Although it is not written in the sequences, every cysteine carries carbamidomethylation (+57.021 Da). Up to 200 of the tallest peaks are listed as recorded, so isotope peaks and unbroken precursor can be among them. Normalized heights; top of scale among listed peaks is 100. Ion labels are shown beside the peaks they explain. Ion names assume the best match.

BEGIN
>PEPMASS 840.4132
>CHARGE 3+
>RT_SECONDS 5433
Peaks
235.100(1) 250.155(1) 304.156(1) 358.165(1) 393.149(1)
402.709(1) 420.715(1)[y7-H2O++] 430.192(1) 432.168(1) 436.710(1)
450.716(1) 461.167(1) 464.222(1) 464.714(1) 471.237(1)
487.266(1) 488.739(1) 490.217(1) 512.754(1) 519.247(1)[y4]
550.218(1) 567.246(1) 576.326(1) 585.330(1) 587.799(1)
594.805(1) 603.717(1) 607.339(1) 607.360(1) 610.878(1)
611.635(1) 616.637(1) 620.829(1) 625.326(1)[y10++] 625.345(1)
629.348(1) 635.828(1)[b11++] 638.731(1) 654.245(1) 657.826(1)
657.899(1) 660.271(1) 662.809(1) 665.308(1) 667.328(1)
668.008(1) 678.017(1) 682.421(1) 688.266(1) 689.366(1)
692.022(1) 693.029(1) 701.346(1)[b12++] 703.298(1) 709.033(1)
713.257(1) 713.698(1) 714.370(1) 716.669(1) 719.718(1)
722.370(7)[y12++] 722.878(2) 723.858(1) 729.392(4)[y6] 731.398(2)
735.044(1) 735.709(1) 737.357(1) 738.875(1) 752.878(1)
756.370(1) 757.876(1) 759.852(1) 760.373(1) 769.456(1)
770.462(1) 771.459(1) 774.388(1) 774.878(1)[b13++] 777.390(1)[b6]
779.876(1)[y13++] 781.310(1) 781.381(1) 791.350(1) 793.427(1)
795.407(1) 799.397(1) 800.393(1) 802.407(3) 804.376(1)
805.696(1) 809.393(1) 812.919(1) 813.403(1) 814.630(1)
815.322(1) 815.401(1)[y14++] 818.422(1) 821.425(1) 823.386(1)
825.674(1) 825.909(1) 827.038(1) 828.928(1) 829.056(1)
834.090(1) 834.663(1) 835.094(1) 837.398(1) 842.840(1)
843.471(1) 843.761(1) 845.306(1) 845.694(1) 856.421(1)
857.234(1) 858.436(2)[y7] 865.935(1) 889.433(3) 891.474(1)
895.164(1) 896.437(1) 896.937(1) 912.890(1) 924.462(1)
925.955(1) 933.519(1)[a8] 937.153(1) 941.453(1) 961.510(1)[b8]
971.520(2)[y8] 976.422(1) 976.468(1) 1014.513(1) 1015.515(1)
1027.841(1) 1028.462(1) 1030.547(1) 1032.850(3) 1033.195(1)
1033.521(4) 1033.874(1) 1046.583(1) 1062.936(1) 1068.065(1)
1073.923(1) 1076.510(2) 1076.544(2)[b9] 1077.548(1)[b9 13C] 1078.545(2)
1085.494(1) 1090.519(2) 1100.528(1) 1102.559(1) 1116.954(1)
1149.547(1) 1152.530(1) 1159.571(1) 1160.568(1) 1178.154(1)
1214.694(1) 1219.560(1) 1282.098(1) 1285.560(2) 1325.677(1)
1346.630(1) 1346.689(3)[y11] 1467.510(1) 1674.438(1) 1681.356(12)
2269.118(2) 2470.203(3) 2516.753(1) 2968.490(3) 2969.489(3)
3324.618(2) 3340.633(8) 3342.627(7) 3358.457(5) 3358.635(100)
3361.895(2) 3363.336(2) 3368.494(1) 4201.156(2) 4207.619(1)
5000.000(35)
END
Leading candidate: HTVYLYLADPPMFLEPLQDTR, very likely
Precursor error: -15.4 ppm
Explained intensity: 9%
Residues the ladder does not order: H1-Y6, P16-L17, Q18-R21

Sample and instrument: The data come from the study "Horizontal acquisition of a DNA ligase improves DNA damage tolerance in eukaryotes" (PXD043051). Organism(s): Adineta vaga. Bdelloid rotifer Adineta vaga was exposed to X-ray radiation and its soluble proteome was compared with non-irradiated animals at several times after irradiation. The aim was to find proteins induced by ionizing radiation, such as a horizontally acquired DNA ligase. Conditions of this sample: material: whole animal soluble protein extract. The protease here was trypsin. These spectra were measured on timsTOF Pro.